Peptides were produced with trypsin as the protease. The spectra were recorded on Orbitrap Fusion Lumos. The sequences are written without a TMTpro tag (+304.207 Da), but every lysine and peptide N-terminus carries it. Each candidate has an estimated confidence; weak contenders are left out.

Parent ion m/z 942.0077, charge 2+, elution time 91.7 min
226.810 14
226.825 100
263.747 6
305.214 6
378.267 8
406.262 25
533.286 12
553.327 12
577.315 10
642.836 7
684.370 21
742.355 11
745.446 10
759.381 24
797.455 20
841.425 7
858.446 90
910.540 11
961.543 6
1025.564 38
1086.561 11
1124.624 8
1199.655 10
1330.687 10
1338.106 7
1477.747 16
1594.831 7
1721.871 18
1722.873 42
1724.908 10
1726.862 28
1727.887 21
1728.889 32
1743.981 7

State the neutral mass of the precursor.
Take the m/z, subtract 1.00728, multiply what remains by 2, and you get 1882.001 Da.

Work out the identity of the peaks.
858.45 = y(7); 1025.56 = b(6); 406.26 = b(1); 759.38 = y(6); 684.37 = b(3); 797.46 = b(4); 1477.75 = y(12); 553.33 = b(2); 533.29 = y(4); 1086.56 = y(9); 910.54 = b(5); 742.36 = y(6)-NH3; 1199.66 = y(10); 1330.69 = y(11); 1124.62 = b(7); 378.27 = a(1); 841.43 = y(7)-NH3; 1594.83 = b(11); 305.21 = cleaved tag

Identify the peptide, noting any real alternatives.
TFMILDVPELMNR (confidence 99%)